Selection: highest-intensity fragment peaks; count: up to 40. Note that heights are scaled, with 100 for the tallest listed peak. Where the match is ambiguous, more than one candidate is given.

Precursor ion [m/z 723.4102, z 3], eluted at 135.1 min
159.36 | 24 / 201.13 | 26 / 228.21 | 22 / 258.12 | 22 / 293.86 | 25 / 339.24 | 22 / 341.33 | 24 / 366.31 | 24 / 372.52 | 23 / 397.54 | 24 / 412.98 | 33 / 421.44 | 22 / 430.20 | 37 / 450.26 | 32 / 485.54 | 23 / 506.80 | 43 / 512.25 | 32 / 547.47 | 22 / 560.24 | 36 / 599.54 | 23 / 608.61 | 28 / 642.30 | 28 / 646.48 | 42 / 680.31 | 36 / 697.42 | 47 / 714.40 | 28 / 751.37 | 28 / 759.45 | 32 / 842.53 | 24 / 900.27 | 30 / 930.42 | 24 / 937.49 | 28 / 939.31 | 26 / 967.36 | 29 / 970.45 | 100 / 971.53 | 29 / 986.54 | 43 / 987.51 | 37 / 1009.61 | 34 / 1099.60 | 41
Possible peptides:
1. EPLQVM(+15.99)QQVLNIISLLWK	probable, 90%
Mods: oxidation on M6; Molecular formula: C100H166N24O27S; Calculated monoisotopic mass: 2167.2075 Da; Matched intensity: 25%; Backbone bonds with an ion: 6 of 17; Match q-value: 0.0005; Protein: Testis-expressed protein 10 (TEX10, Q9NXF1); Position in protein: 351-368; Species: Homo sapiens; Measured neutral mass: 2167.209 Da
Annotated peaks: {"y5+": 646.48, "y6+": 759.45, "y8+": 986.54, "y9+": 1099.60, "b6+": 714.40, "b8+": 970.45, "b4-H2O+": 450.26}

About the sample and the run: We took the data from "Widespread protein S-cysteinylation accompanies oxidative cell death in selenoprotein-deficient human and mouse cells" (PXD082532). The study covers Homo sapiens and Mus musculus. Digest: trypsin. Acquisition details: instrument Orbitrap Fusion Lumos, fragmentation HCD. Fragments were measured at unit resolution, so match them within 0.5 m/z.